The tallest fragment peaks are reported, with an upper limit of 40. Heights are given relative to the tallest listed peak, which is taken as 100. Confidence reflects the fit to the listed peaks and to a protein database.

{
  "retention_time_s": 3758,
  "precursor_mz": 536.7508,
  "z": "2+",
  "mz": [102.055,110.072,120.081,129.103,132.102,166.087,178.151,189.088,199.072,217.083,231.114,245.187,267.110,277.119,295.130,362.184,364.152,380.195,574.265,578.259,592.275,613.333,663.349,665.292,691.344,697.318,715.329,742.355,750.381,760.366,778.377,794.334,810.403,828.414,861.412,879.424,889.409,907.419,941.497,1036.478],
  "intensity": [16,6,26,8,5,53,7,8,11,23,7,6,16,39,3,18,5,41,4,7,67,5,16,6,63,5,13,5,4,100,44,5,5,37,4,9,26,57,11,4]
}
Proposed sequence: HELPDVSEF
Est. probability: 0.99
Also possible: none close
Molecular formula: C48H69N11O17; Error: -0.2 ppm; Intensity explained: 82%; Backbone bonds with an ion: 6 of 8; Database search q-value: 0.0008; Protein match: Endoplasmic reticulum membrane protein complex subunit 7 (EMC7, Q9NPA0); Residues: 205-213; Protein's organism: Homo sapiens; Observed mass: 1071.487 Da
Peak assignments: imm E = 102.055; imm H = 110.072; imm F = 120.081; y1 = 166.087; internal SE-CO = 189.088; internal SE-H2O = 199.072; internal SE = 217.083; b2 = 267.110; y2-H2O = 277.119; y2 = 295.130; b3-H2O = 362.184; y3-H2O = 364.152; b3 = 380.195; b5-H2O = 574.265; b5 = 592.275; a6 = 663.349; b6 = 691.344; a7 = 750.381; b7-H2O = 760.366; b7 = 778.377; a8 = 879.424; b8-H2O = 889.409; b8 = 907.419

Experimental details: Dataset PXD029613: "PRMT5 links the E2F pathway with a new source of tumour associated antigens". Sample origin: Homo sapiens. Sample details: strain: HCT116; material: colon cancer cells. Which protease was used? None; the peptides were measured undigested. Instrument for these spectra: Orbitrap Fusion Lumos.